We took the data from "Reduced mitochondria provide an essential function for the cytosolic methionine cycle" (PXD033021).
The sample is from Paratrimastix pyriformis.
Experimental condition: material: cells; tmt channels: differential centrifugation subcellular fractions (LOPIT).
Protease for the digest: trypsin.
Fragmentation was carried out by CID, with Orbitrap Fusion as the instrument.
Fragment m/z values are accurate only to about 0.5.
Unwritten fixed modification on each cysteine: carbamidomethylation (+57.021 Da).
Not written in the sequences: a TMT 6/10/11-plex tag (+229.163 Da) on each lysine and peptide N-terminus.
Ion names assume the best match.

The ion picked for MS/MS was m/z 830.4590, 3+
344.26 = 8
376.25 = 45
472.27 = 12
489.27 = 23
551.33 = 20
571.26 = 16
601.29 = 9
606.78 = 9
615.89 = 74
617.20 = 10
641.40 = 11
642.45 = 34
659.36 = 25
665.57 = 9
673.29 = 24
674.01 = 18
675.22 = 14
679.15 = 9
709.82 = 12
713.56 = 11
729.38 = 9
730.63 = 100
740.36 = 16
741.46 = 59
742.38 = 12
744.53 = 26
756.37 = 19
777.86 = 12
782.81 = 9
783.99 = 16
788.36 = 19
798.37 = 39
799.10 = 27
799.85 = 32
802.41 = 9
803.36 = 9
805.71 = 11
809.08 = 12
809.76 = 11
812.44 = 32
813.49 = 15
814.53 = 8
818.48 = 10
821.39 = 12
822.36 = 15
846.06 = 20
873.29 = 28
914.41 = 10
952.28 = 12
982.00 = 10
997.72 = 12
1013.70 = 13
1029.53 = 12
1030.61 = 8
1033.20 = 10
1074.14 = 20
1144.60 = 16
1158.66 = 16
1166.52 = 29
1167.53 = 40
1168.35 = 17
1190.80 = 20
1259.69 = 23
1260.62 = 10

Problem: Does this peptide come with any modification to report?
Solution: No modifications to list.

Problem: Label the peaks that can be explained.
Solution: 376.25: y1+ | 744.53: y5+ | 615.89: y7++ | 730.63: y9++ | 788.36: y10++ | 846.06: y11++ | 1074.14: y15++ | 472.27: b2+ | 914.41: b6+ | 1029.53: b7+ | 1144.60: b8+ | 1259.69: b9+ | 1030.61: b7+ isotope | 1260.62: b9+ isotope

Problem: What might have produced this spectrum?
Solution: {"IEIVDDDDDEKPLGTK": 0.99}

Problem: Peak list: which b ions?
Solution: b2, b6, b7, b8 and b9.

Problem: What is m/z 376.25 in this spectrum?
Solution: m/z 376.25 is assigned as y1+, that is, the last residue (K), charge 1+.

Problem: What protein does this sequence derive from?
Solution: DNA mismatch repair protein Msh6 (PAPYR_8310, A0ABQ8UFL5), residues 85 to 100.

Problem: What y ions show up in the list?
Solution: y1, y5, y7, y9, y10, y11 and y15.